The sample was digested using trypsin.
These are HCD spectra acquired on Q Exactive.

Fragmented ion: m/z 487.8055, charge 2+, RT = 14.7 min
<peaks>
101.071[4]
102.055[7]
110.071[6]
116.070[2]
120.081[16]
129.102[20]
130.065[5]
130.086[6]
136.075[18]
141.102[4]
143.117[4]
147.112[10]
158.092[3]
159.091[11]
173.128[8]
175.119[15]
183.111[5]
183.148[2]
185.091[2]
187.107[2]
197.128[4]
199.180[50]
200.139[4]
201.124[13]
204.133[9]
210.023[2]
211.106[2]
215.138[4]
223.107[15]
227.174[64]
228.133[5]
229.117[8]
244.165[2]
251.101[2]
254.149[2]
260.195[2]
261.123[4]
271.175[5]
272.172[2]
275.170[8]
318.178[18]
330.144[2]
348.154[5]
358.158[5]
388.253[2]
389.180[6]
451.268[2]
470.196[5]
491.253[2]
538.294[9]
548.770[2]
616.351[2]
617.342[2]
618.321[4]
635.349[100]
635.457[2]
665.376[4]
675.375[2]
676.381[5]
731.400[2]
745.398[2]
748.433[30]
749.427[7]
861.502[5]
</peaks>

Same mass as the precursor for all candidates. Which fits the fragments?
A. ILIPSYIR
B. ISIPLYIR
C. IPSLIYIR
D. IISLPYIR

ILIPSYIR, candidate A. Series b and y, matched ions: 7 for A, 3 for B, 2 for C and 4 for D.

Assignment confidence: 98%
Fragment annotation: imm. Y at 136.08 | y1-NH3+ at 158.09 | y1+ at 175.12 | PS internal at 185.09 | a2+ at 199.18 | SY-CO internal at 223.11 | b2+ at 227.17 | SY internal at 251.10 | y2-NH3+ at 271.18 | y5++ at 318.18 | PSY-H2O internal at 330.14 | PSY internal at 348.15 | y3+ at 451.27 | y4+ at 538.29 | y5-H2O+ at 617.34 | y5-NH3+ at 618.32 | y5+ at 635.35 | y6-NH3+ at 731.40 | y6+ at 748.43